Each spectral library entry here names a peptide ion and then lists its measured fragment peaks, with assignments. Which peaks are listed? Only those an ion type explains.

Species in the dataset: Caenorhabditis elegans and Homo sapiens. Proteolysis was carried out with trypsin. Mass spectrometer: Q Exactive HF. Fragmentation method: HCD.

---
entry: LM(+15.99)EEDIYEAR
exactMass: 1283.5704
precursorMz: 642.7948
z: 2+
mass_to_charge: [102.056,136.076,158.093,175.119,197.129,246.156,261.127,326.173,375.201,390.170,503.728,512.734,538.262,610.792,651.346,766.374,895.416,1006.450,1024.460,1107.503]
relInt: [140,393,128,574,432,558,497,118,191,125,107,311,458,312,464,472,433,154,1000,125]
annotation: ["E immonium","Y immonium","y1-NH3","y1","b2-CH4SO","y2","b2","b3-CH4SO","y3","b3","y8-H2O(2+)","y8(2+)","y4","prec-CH4SO(2+)","y5","y6","y7","y8-H2O","y8","y9-CH4SO"]
Confidence: very high

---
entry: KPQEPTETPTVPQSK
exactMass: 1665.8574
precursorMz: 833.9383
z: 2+
mass_to_charge: [129.103,130.086,147.113,198.124,199.110,209.129,216.097,226.119,226.156,234.145,313.151,325.187,336.201,354.214,355.159,362.204,441.250,442.231,459.257,483.256,558.328,756.427,769.897,810.391,824.924,911.443,1109.544,1184.631,1190.609,1208.619]
relInt: [320,133,276,68,39,50,41,332,80,252,118,45,84,43,99,43,57,42,1000,99,44,130,49,46,138,115,76,197,139,363]
annotation: ["y1-H2O","y1-NH3","y1","int(PQ-CO)","int(PT)","b2-NH3","int(QS)","int(PQ)","b2","y2","int(PQS)","int(VPQ)","b3-H2O","b3","int(PQE)","y3","y4-H2O","y4-NH3","y4","b4","y5","y7","y14(2+)","b7","prec-H2O(2+)","b8","b10","y11","b11-H2O","b11"]
Confidence: very high